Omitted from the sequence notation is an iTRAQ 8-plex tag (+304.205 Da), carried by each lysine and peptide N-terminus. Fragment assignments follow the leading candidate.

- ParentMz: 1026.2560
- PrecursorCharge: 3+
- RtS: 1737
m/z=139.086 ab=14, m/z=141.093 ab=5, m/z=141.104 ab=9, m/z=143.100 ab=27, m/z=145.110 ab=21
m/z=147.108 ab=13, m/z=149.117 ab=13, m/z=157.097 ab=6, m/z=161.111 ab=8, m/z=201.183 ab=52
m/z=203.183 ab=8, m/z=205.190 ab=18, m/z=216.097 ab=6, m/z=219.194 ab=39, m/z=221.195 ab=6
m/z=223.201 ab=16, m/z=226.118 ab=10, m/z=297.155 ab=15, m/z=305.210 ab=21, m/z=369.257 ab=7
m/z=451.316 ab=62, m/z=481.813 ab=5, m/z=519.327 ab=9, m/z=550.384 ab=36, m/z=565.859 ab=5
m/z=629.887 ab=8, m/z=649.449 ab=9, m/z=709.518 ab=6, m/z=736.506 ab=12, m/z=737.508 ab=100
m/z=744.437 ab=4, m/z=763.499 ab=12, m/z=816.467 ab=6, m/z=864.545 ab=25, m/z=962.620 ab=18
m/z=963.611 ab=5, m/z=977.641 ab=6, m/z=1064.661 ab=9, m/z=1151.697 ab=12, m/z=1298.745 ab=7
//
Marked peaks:
451.316  y1+
550.384  y2+
649.449  y3+
763.499  y4+
864.545  y5+
977.641  y6+
1064.661  y7+
1151.697  y8+
1298.745  y9+
737.508  b1+
369.257  b1++
962.620  b3+
481.813  b3++
565.859  b5++
629.887  b6++
816.467  b11++
709.518  a1+
216.097  internal QS
226.118  internal PQ
297.155  internal QPA
305.210  whole tag
Sequences that fit:
- KPQPAQSTGAGFFSSITNVVK 99%
Precursor mass error: -0.8 ppm
Taxon: Acanthochromis polyacanthus

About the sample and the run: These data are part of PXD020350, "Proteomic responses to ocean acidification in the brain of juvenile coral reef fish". Organism(s): Acanthochromis polyacanthus. Sample conditions: material: whole brain; time: juvenile, 5 weeks old; extract: protein, tryptic peptides, SCX fractionated; mixed channels: control and elevated CO2 (short-term, long-term, inter-generational) for sensitive and tolerant parental phenotypes. Peptides were produced with trypsin as the protease. MS used: Q Exactive HF.